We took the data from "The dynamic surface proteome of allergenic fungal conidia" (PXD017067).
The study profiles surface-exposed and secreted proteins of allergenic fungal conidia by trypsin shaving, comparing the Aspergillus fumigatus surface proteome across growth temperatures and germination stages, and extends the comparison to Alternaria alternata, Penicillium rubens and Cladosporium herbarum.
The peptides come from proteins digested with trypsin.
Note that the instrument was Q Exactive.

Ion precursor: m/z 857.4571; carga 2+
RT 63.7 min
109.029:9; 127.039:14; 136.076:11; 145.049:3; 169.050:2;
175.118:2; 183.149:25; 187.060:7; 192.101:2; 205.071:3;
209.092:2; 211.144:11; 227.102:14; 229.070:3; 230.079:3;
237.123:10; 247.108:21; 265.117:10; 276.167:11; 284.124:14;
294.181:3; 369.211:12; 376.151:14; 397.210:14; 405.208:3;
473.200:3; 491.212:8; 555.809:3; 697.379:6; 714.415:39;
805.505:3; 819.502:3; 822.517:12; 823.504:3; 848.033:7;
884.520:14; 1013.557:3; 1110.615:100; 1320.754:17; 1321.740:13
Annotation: y1 +R 175.118, y2 +T 276.167, y3 +E 405.208, y6 +PVL 714.415, y8 +GI 884.520, y9 +E 1013.557, y10 +P 1110.615, y10^2+ 555.809, y12 +PI 1320.754, b2 +YT 265.117, b4 +EP 491.212, y6-NH3 697.379, b2-H2O 247.108, b3-H2O 376.151, b4-H2O 473.200, a2 237.123, internal PI-CO 183.149, internal EP-H2O 209.092, internal PI 211.144, internal EP 227.102, internal PEG 284.124, internal IPEG 397.210, Imm-Y 136.076
Suggested sequence: YTEPIPEGIPVLETR
How sure: 99%
Chemical formula: C78H124N18O25; Theoretical neutral mass: 1712.8985 Da; Error: +0.7 ppm; Bond coverage: 10 of 14; Neutral mass: 1712.900 Da; Residues whose order the peaks leave open: Y1-T2, G8-I9, P10-L12